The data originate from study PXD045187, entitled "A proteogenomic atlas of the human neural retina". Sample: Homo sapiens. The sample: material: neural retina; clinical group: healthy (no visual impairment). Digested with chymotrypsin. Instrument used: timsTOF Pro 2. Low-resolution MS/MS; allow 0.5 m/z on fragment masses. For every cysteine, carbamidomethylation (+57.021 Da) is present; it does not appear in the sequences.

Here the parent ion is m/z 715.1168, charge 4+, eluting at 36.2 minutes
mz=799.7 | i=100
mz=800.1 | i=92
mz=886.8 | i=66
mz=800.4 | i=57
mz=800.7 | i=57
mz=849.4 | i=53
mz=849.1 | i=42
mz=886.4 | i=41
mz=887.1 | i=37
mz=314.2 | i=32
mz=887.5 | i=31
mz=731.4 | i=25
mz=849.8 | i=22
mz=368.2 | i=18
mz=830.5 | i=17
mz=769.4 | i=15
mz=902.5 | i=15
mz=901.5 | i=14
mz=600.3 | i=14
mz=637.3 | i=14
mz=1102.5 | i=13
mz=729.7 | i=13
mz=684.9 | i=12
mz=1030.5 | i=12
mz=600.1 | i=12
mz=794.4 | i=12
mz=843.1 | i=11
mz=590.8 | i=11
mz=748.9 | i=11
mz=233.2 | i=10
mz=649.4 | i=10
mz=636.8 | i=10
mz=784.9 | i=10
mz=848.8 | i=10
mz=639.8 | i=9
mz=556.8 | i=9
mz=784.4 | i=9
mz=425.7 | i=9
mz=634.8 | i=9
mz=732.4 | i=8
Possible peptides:
1) SILFPNGVKICPDESVAEAVANHVKY (90%)
PTMs: only the fixed ones; Molecular formula: C128H201N33O39S; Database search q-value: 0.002; Protein: Interphotoreceptor matrix proteoglycan 2 (IMPG2, Q9BZV3); Location: 82-107; Protein's organism: Homo sapiens; Observed mass: 2856.438 Da; Cleavage: one end was not made by the enzyme
Annotation:
731.4,y(6)
830.5,y(7)
901.5,y(8)
1030.5,y(9)
634.8,y(17)^3+
729.7,y(20)^3+
799.7,y(22)^3+
849.1,y(23)^3+
886.8,y(24)^3+
314.2,b(3)
732.4,y(6) M+1